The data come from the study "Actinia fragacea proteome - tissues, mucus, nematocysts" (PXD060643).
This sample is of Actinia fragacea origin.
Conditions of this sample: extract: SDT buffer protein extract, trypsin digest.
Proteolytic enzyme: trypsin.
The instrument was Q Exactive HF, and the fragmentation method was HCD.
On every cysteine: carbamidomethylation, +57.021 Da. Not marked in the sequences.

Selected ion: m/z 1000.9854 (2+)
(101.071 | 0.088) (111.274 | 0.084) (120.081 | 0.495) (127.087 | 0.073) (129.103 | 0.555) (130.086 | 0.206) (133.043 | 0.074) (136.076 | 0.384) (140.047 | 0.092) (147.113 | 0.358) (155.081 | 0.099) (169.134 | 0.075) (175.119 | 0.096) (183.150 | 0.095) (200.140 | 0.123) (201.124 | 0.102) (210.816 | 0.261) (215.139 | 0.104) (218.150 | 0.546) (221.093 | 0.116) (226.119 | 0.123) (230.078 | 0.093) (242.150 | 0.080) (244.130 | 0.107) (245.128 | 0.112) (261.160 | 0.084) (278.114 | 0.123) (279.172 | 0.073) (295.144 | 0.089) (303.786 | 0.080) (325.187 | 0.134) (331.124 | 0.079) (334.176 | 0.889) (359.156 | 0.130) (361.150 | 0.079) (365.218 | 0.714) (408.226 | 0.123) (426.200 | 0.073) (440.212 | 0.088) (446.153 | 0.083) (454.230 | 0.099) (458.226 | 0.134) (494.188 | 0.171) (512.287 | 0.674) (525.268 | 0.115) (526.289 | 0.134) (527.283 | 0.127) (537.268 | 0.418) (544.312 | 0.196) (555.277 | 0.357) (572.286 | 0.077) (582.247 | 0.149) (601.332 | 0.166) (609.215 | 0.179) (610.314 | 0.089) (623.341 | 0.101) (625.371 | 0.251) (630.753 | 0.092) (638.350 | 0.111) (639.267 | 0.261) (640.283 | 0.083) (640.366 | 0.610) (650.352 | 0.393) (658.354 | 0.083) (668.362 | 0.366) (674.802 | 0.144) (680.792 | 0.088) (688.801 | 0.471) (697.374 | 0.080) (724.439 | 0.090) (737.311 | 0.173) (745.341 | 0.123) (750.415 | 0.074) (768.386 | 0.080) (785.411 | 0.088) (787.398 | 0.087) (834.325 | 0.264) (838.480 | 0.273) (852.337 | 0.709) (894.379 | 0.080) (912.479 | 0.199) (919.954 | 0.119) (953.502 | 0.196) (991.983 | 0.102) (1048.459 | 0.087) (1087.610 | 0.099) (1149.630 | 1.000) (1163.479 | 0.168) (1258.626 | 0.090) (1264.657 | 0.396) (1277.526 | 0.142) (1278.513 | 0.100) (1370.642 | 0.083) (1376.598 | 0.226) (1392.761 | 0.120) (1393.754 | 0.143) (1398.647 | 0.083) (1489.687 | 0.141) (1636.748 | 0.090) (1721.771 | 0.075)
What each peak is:
147.113  y1+
218.150  y2+
365.218  y3+
512.287  y4+
625.371  y5+
724.439  y6+
838.480  y7+
953.502  y8+
1149.630  y10+
1264.657  y11+
1392.761  y12+
221.093  b2+
278.114  b3+
494.188  b5+
609.215  b6+
737.311  b7+
852.337  b8+
1048.459  b10+
1163.479  b11+
582.247  b11++
1277.526  b12+
639.267  b12++
1376.598  b13+
688.801  b13++
1489.687  b14+
745.341  b14++
1636.748  b15+
129.103  y1-H2O+
130.086  y1-NH3+
200.140  y2-H2O+
201.124  y2-NH3+
361.150  b4-H2O+
834.325  b8-H2O+
630.753  b12-NH3++
991.983  precursor-H2O++
230.078  internal DN
244.130  internal DK
261.160  internal LF
295.144  internal FF
331.124  internal GGTD
359.156  internal DDK
408.226  internal LFF
426.200  internal PVDN
525.268  internal PVDNV
638.350  internal PVDNVL
120.081  imm F
136.076  imm Y
1393.754  y12+ M+1
Top hit: YGGTDDKDPVDNVLFFAK (confidence 99%)
Modified residues: none
Formula: C91H133N21O30
Calculated monoisotopic mass: 1999.9527 Da
Precursor error: +1.8 ppm
Backbone bonds with an ion: 14 of 17
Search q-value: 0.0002
Source protein: Deoxynucleoside triphosphate triphosphohydrolase SAMHD1-like (LOC116299487, A0A6P8I7M4)
Position in protein: 176-193
Observed mass: 1999.956 Da
Order not shown by the fragments: Y1-G2, T4-D5, P9-V10